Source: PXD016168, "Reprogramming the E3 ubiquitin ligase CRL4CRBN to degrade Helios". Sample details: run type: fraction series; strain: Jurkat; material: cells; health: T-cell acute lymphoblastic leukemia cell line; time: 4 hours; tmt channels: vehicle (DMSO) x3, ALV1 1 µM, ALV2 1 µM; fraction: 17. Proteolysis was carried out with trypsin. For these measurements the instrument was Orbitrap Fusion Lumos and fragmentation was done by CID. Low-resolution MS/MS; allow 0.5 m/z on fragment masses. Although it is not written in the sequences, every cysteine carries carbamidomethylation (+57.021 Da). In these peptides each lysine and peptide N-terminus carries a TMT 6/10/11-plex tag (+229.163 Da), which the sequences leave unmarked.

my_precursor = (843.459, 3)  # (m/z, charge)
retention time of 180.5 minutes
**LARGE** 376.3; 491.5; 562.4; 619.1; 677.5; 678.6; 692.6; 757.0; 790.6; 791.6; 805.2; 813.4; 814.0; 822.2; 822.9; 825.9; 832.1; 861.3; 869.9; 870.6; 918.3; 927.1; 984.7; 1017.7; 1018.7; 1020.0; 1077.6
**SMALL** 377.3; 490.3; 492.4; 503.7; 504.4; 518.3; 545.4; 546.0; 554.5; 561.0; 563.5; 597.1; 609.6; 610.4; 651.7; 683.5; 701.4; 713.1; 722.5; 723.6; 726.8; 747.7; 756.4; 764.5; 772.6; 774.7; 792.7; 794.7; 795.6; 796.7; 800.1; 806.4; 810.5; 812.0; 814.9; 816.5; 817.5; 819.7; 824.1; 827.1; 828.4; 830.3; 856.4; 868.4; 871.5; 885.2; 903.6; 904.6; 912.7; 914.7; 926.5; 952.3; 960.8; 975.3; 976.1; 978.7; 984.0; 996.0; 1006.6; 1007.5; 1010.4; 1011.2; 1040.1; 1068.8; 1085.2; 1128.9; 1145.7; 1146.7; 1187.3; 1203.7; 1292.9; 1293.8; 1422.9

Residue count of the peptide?
17 residues.

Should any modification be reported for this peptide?
No modifications to list.

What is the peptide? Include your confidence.
1. HLEIFHTEFQNLLDADK | 99%

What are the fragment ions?
376.3 is y1, 491.5 is y2, 562.4 is y3, 677.5 is y4, 790.6 is y5, 903.6 is y6, 1017.7 is y7, 1145.7 is y8, 1292.9 is y9, 960.8 is y14++, 722.5 is b4, 1006.6 is b6, 619.1 is b8++, 692.6 is b9++, 756.4 is b10++, 813.4 is b11++, 869.9 is b12++, 926.5 is b13++, 984.0 is b14++, 1020.0 is b15++, 772.6 is y5-H2O, 747.7 is b10-H2O++, 975.3 is b14-H2O++, 377.3 is y1 iso1, 492.4 is y2 iso1, 563.5 is y3 iso1, 678.6 is y4 iso1, 791.6 is y5 iso1, 1007.5 is b6 iso1, 1018.7 is y7 iso1, 1146.7 is y8 iso1, 1293.8 is y9 iso1

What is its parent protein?
Cullin-1 (CUL1, Q13616), residues 299 to 315.